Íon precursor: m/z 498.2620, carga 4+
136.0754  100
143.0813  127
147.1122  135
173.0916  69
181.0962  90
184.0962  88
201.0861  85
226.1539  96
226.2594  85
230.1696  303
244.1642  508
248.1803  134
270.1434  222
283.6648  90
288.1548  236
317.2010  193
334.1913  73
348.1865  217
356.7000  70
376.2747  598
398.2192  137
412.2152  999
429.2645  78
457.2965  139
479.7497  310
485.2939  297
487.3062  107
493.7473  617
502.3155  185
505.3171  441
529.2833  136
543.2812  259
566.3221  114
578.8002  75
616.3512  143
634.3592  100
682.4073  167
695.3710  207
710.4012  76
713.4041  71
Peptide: [TMT6plex]-AQHEQYVAEAEEK[TMT6plex]
Confidence: 0.99
Molecular formula: C81[13C]8H138N20[15N]2O29
Error: -1.0 ppm
Intensity explained: 56%
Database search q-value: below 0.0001
Protein match: CAP-Gly domain-containing linker protein 2 (CLIP2, Q9UDT6)
Location: 401-413
Species: Homo sapiens
Observed mass: 1989.019 Da
Assigned peaks: Imm-Y = 136.0754, internal AE-CO = 173.0916, internal AE = 201.0861, tag ion = 230.1696, b3++ = 283.6648, b4++ = 348.1865, y1+ = 376.2747, b5++ = 412.2152, b2+ = 429.2645, y2-H2O+ = 487.3062, b6++ = 493.7473, y2+ = 505.3171, b7++ = 543.2812, b3+ = 566.3221, b8++ = 578.8002, y3-H2O+ = 616.3512, y3+ = 634.3592, b4+ = 695.3710

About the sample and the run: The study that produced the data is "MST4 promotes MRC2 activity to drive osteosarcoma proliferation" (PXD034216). The biological material was derived from Homo sapiens. Conditions of this sample: strain: SaOS-2; material: osteosarcoma cells; tmt mix: MST4 overexpression and empty vector control, three replicates each. The protease here was trypsin. Measured on Orbitrap Fusion (HCD).